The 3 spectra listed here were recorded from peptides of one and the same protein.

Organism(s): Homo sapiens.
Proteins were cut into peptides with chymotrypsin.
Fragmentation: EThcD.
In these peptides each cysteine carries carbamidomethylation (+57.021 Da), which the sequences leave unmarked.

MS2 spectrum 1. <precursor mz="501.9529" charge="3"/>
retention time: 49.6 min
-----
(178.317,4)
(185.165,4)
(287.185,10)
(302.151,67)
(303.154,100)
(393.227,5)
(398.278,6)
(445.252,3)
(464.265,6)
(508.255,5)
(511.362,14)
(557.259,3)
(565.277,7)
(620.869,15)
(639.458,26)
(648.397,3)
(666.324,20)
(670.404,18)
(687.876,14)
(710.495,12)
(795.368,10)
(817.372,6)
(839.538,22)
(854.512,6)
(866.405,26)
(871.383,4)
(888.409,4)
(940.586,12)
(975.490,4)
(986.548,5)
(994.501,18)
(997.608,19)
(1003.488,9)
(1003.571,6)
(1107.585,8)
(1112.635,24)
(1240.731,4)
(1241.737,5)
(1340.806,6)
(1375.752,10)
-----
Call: LGPIIKAETGDKVY (99%)
Matched peaks: c6 639.458, z8 866.405, c11 1112.635, c8 839.538, z6 666.324, c10 997.608, c13(2+) 670.404, z9 994.501, c12(2+) 620.869, z13(2+) 687.876, c5 511.362, c7 710.495, c9 940.586, z13+H 1375.752, z7 795.368, z10 1107.585, z5 565.277, c4 398.278, z4 508.255, z3 393.227, c12 13C 1241.737, c12 1240.731, y12(3+) 445.252

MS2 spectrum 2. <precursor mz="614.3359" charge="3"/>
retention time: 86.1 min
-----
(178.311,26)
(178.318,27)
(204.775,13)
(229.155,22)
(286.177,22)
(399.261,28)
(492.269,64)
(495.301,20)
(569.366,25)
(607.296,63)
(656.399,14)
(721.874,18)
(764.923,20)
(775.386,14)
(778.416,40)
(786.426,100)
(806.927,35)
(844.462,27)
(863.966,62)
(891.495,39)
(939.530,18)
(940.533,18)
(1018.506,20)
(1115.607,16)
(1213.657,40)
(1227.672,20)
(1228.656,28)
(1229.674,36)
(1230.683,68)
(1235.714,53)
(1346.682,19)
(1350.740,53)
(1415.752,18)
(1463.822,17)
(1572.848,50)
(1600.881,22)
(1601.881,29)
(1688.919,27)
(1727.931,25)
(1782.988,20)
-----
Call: HSHIDAPKDIASGLIGPL (99%)
Matched peaks: c4 492.269, c5 607.296, c17(2+) 863.966, z13 1235.714, z14 1350.740, c15 1572.848, b15(2+) 778.416, b16(2+) 806.927, z16+H 1601.881, y4 399.261, z17+H 1688.919, z17(2+) 844.462, y6 569.366, z16 1600.881, y3 286.177, y2 229.155, c9 1018.506, c13 1346.682, z10+H 940.533, z10 939.530, b14(2+) 721.874, z15 1463.822, c7 775.386, y7 656.399

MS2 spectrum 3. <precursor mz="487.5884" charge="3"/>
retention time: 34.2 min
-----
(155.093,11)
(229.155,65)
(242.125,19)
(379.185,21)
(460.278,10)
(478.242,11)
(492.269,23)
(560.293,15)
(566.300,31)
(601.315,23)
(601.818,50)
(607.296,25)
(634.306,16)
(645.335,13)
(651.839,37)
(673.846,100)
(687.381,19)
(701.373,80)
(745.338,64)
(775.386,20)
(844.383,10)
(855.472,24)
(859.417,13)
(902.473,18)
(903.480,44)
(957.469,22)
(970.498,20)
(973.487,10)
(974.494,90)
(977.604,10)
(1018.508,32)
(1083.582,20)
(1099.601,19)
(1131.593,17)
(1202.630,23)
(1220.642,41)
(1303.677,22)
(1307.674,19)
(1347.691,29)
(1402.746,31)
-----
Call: HSHIDAPKDIASGL (99%)
Matched peaks: c13(2+) 673.846, c11(2+) 601.818, c8 903.480, z12 1220.642, c9 1018.508, c10(2+) 566.300, c5 607.296, z9 855.472, c11 1202.630, c4 492.269, c3 379.185, z10 970.498, c7 775.386, z11 1083.582, z7 687.381, c2 242.125, z13 1307.674, y11 1099.601, c8-H 902.473, c10 1131.593, z6+H 560.293, c12(2+) 645.335, c1 155.093, y5 460.278

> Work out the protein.
Ceruloplasmin (CP, P00450).

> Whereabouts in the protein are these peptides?
LGPIIKAETGDKVY (93-106), HSHIDAPKDIASGL (180-193), HSHIDAPKDIASGLIGPL (180-197).

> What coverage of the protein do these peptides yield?
The covered part amounts to 32 of 1065 residues (3%).